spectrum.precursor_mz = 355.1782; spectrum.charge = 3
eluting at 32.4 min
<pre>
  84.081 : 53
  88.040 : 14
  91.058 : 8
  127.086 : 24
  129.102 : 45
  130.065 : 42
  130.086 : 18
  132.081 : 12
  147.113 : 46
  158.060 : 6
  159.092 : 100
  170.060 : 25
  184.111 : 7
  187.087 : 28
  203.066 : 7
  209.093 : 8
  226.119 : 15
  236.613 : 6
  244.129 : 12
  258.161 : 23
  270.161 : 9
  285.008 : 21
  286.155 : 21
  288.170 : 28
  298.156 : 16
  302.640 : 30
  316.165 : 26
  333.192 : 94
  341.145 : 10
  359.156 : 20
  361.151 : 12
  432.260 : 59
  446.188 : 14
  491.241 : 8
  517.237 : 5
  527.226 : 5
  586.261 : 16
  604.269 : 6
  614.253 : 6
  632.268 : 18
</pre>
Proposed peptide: DKDSWVWK
Confidence: very strong, 99%
Mods: none
Chemical formula: C50H70N12O14
Calculated monoisotopic mass: 1062.5134 Da
Precursor mass error: -0.6 ppm
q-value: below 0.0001
Source protein: 26S proteasome regulatory subunit RPN1 (SMACR_04798, A0A8S9A7L0)
Residues: 400-407
Taxon: Sordaria macrospora
Observed mass: 1062.513 Da
Order taken from the database: D1-K2
Annotated peaks:
y1: 147.113
y2: 333.192
y3: 432.260
b2: 244.129
b3: 359.156
b4: 446.188
b5: 632.268
y1-H2O: 129.102
y1-NH3: 130.086
y2-NH3: 316.165
b2-H2O: 226.119
b3-H2O: 341.145
b5-H2O: 614.253
a1: 88.040
a5: 604.269
internal DS: 203.066
internal WV-CO: 258.161
internal WV: 286.155
internal KDSW: 517.237
immonium K-NH3: 84.081
immonium W: 159.092

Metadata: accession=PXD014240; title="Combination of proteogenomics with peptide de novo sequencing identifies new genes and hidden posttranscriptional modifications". Organism(s): Sordaria macrospora. The sample: strain: R19027 (wild type); genotype: wild type; genome: PRJNA391581; material: mycelium; time: 7 days; medium: BMM liquid medium; method: trypsin digestion, pH 8. Proteins were cut into peptides with trypsin.